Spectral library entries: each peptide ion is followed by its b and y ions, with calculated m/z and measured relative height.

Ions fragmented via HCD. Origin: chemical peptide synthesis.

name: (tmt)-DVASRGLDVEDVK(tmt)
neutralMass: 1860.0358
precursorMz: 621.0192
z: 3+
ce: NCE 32
msms:
  - [818.4821, 17, "y5"]
  - [693.8568, 33, "b11 2+"]
  - [522.2878, 100, "b8 2+"]
  - [475.3441, 33, "y2"]

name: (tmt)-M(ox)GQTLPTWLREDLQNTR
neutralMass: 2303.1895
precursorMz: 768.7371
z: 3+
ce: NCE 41
msms:
  - [974.5178, 4, "b7"]
  - [964.5029, 26, "y16 2+"]
  - [875.4218, 22, "y7"]
  - [821.4390, 17, "y13 2+"]
  - [776.4174, 11, "b5"]
  - [764.8970, 13, "y12 2+"]
  - [746.3792, 16, "y6"]
  - [665.8467, 10, "y10 2+"]
  - [663.3333, 14, "b4"]
  - [631.3522, 100, "y5"]
  - [572.8071, 5, "y9 2+"]
  - [562.2856, 10, "b3"]
  - [518.2681, 12, "y4"]
  - [516.2651, 5, "y8 2+"]
  - [434.2271, 3, "b2"]
  - [390.2096, 13, "y3"]
  - [377.2056, 5, "b1"]
  - [276.1666, 15, "y2"]
  - [175.1190, 58, "y1"]

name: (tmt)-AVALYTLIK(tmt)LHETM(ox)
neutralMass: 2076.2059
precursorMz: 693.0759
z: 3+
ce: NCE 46
msms:
  - [1074.6760, 6, "b8"]
  - [961.5920, 10, "b7"]
  - [848.5079, 29, "b6"]
  - [773.0126, 5, "b10 2+"]
  - [747.4603, 35, "b5"]
  - [716.4706, 31, "b9 2+"]
  - [584.3969, 100, "b4"]
  - [471.3128, 91, "b3"]
  - [400.2757, 39, "b2"]
  - [301.2073, 29, "b1"]
  - [267.1049, 28, "y4 2+"]
  - [166.0532, 23, "y1"]

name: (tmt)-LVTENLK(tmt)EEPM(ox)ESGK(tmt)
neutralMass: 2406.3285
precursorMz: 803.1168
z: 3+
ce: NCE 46
msms:
  - [1256.7979, 2, "b7"]
  - [944.5106, 7, "b12 2+"]
  - [899.5400, 20, "b6"]
  - [811.4472, 2, "y10 2+"]
  - [806.4716, 1, "b10 2+"]
  - [786.4559, 48, "b5"]
  - [757.9451, 4, "b9 2+"]
  - [693.4238, 12, "b8 2+"]
  - [672.4130, 32, "b4"]
  - [649.3718, 20, "y4"]
  - [628.9026, 13, "b7 2+"]
  - [543.3704, 25, "b3"]
  - [520.3292, 39, "y3"]
  - [442.3227, 51, "b2"]
  - [433.2972, 32, "y2"]
  - [376.2757, 20, "y1"]
  - [343.2543, 100, "b1"]

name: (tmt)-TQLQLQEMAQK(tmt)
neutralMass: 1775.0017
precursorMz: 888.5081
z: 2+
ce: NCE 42
msms:
  - [1204.6558, 2, "y8"]
  - [1201.6448, 4, "b8"]
  - [1076.5972, 6, "y7"]
  - [1070.6044, 13, "b7"]
  - [963.5131, 6, "y6"]
  - [941.5618, 14, "b6"]
  - [835.4545, 10, "y5"]
  - [813.5032, 20, "b5"]
  - [706.4119, 17, "y4"]
  - [700.4191, 66, "b4"]
  - [575.3714, 24, "y3"]
  - [572.3605, 50, "b3"]
  - [504.3343, 25, "y2"]
  - [459.2765, 100, "b2"]
  - [376.2757, 56, "y1"]
  - [331.2179, 62, "b1"]

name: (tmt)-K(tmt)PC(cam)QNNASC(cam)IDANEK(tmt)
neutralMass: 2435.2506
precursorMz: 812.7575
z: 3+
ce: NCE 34
msms:
  - [1358.7251, 8, "b8"]
  - [1350.6521, 5, "y10"]
  - [1271.6931, 9, "b7"]
  - [1236.6091, 9, "y9"]
  - [1200.6560, 9, "b6"]
  - [1165.5720, 40, "y8"]
  - [1086.6130, 4, "b5"]
  - [1078.5400, 25, "y7"]
  - [1030.9983, 8, "b14 2+"]
  - [972.5701, 5, "b4"]
  - [966.4771, 11, "b13 2+"]
  - [925.4221, 9, "y14 2+"]
  - [918.5094, 39, "y6"]
  - [909.4556, 16, "b12 2+"]
  - [873.9370, 57, "b11 2+"]
  - [816.4235, 25, "b10 2+"]
  - [805.4253, 100, "y5"]
  - [759.8815, 51, "b9 2+"]
  - [690.3984, 79, "y4"]
  - [679.8662, 47, "b8 2+"]
  - [636.3502, 69, "b7 2+"]
  - [619.3613, 40, "y3"]
  - [600.8316, 99, "b6 2+"]
  - [587.4281, 69, "b1"]
  - [543.8101, 31, "b5 2+"]
  - [505.3183, 23, "y2"]
  - [486.7887, 12, "b4 2+"]
  - [422.7594, 8, "b3 2+"]
  - [376.2757, 49, "y1"]
  - [294.2177, 23, "b1 2+"]

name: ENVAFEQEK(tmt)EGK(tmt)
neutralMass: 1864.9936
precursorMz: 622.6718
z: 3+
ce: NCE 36
msms:
  - [811.9614, 16, "y10 2+"]
  - [762.4271, 88, "y9 2+"]
  - [726.9086, 100, "y8 2+"]
  - [653.3744, 67, "y7 2+"]
  - [588.8531, 39, "y6 2+"]
  - [562.3398, 18, "y3"]
  - [524.8238, 32, "y5 2+"]
  - [460.3025, 32, "y4 2+"]
  - [433.2972, 30, "y2"]
  - [376.2757, 60, "y1"]
  - [343.1612, 21, "b3"]
  - [244.0928, 46, "b2"]

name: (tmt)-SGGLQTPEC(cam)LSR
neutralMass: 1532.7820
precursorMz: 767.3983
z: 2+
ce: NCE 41
msms:
  - [1272.6455, 1, "b10"]
  - [1217.5942, 15, "y11"]
  - [1160.5729, 7, "y10"]
  - [1159.5615, 5, "b9"]
  - [1103.5514, 4, "y9"]
  - [999.5308, 14, "b8"]
  - [990.4673, 10, "y8"]
  - [870.4882, 1, "b7"]
  - [862.4088, 14, "y7"]
  - [773.4355, 63, "b6"]
  - [761.3610, 48, "y6"]
  - [672.3878, 100, "b5"]
  - [664.3083, 5, "y5"]
  - [544.3292, 73, "b4"]
  - [535.2657, 54, "y4"]
  - [431.2452, 67, "b3"]
  - [375.2350, 15, "y3"]
  - [374.2237, 19, "b2"]
  - [317.2022, 34, "b1"]
  - [262.1510, 19, "y2"]
  - [175.1190, 76, "y1"]

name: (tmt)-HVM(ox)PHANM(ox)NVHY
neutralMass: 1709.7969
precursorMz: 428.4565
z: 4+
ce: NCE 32
msms:
  - [1001.4258, 2, "y8"]
  - [864.3669, 6, "y7"]
  - [793.3298, 5, "y6"]
  - [696.8394, 3, "b10 2+"]
  - [679.2868, 8, "y5"]
  - [647.3051, 31, "b9 2+"]
  - [613.3329, 63, "b3"]
  - [590.2837, 18, "b8 2+"]
  - [549.7429, 6, "y9 2+"]
  - [532.2514, 11, "y4"]
  - [516.7660, 34, "b7 2+"]
  - [501.2165, 6, "y8 2+"]
  - [466.2975, 44, "b2"]
  - [459.7445, 14, "b6 2+"]
  - [424.2260, 44, "b5 2+"]
  - [418.2085, 12, "y3"]
  - [393.8582, 11, "b8 3+"]
  - [367.2291, 100, "b1"]
  - [355.6965, 2, "b4 2+"]
  - [344.8464, 28, "b7 3+"]
  - [319.1401, 62, "y2"]
  - [307.1701, 28, "b3 2+"]
  - [306.8321, 4, "b6 3+"]
  - [283.1530, 16, "b5 3+"]
  - [233.6524, 8, "b2 2+"]
  - [184.1182, 18, "b1 2+"]
  - [182.0812, 26, "y1"]

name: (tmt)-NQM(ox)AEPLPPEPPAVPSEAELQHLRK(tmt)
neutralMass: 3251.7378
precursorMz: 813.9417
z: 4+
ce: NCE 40
msms:
  - [1536.8695, 25, "y11"]
  - [1439.8168, 4, "y10"]
  - [1223.7422, 5, "y8"]
  - [1029.5237, 26, "b7"]
  - [1023.6625, 3, "y6"]
  - [951.0439, 31, "y15 2+"]
  - [916.4396, 8, "b6"]
  - [902.5176, 23, "y14 2+"]
  - [853.9912, 7, "y13 2+"]
  - [819.3868, 38, "b5"]
  - [818.4726, 11, "y12 2+"]
  - [768.9384, 100, "y11 2+"]
  - [742.0811, 14, "y18 3+"]
  - [720.4120, 9, "y10 2+"]
  - [690.3442, 15, "b4"]
  - [677.3793, 2, "y16 3+"]
  - [676.8960, 3, "y9 2+"]
  - [634.3651, 22, "y15 3+"]
  - [619.3071, 15, "b3"]
  - [612.3747, 6, "y8 2+"]
  - [602.0142, 2, "y14 3+"]
  - [532.3768, 3, "y2"]
  - [512.3349, 5, "y6 2+"]
  - [472.2717, 19, "b2"]
  - [376.2757, 28, "y1"]
  - [344.2131, 5, "b1"]

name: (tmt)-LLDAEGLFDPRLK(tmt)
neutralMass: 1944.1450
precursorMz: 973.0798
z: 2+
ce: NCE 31
msms:
  - [1374.7943, 1, "y10"]
  - [1203.6459, 33, "b9"]
  - [1174.7146, 1, "y8"]
  - [1088.6189, 1, "b8"]
  - [941.5505, 6, "b7"]
  - [828.4664, 2, "b6"]
  - [771.4450, 5, "b5"]
  - [742.5137, 100, "y4"]
  - [687.9008, 3, "y10 2+"]
  - [642.4024, 3, "b4"]
  - [571.3653, 11, "b3"]
  - [489.3598, 2, "y2"]
  - [456.3383, 3, "b2"]
  - [376.2757, 6, "y1"]
  - [343.2543, 7, "b1"]

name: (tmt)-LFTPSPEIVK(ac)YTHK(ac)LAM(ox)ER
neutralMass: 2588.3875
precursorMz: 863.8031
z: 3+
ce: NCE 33
msms:
  - [1475.7675, 9, "y11"]
  - [1383.8085, 14, "b10"]
  - [1376.6991, 20, "y10"]
  - [1213.7030, 37, "b9"]
  - [1208.1453, 10, "b18 2+"]
  - [1206.5936, 40, "y9"]
  - [1124.0775, 9, "y18 2+"]
  - [1114.6345, 41, "b8"]
  - [1070.1062, 15, "b16 2+"]
  - [1050.5433, 12, "y17 2+"]
  - [1043.5303, 40, "y8"]
  - [1034.5876, 20, "b15 2+"]
  - [1001.5505, 100, "b7"]
  - [1000.0195, 25, "y16 2+"]
  - [978.0456, 37, "b14 2+"]
  - [942.4825, 39, "y7"]
  - [907.9771, 15, "y14 2+"]
  - [892.9929, 9, "b13 2+"]
  - [859.4507, 10, "y13 2+"]
  - [805.4236, 40, "y6"]
  - [794.9294, 8, "y12 2+"]
  - [775.4551, 74, "b5"]
  - [738.3874, 18, "y11 2+"]
  - [692.4079, 19, "b10 2+"]
  - [688.8532, 34, "y10 2+"]
  - [635.3181, 40, "y5"]
  - [603.8004, 20, "y9 2+"]
  - [591.3704, 76, "b3"]
  - [522.2341, 23, "y4"]
  - [490.3227, 20, "b2"]
  - [471.7449, 40, "y7 2+"]
  - [451.1969, 8, "y3"]
  - [343.2543, 38, "b1"]
  - [304.1616, 10, "y2"]
  - [175.1190, 33, "y1"]

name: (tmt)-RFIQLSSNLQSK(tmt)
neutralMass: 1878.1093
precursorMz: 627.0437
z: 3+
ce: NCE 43
msms:
  - [1175.6735, 10, "b8"]
  - [1105.6415, 1, "y8"]
  - [1061.6305, 3, "b7"]
  - [992.5574, 3, "y7"]
  - [974.5984, 3, "b6"]
  - [905.5254, 3, "y6"]
  - [887.5665, 3, "b5"]
  - [818.4933, 3, "y5"]
  - [774.4824, 13, "b4"]
  - [708.9117, 1, "b10 2+"]
  - [704.4504, 9, "y4"]
  - [646.4238, 9, "b3"]
  - [644.8824, 4, "b9 2+"]
  - [591.3663, 39, "y3"]
  - [588.3403, 27, "b8 2+"]
  - [533.3397, 5, "b2"]
  - [531.3189, 15, "b7 2+"]
  - [487.8029, 27, "b6 2+"]
  - [463.3078, 100, "y2"]
  - [444.2869, 18, "b5 2+"]
  - [387.7448, 64, "b4 2+"]
  - [386.2713, 16, "b1"]
  - [376.2757, 56, "y1"]
  - [323.7155, 12, "b3 2+"]
  - [267.1735, 11, "b2 2+"]
  - [232.1575, 5, "y2 2+"]
  - [193.6393, 19, "b1 2+"]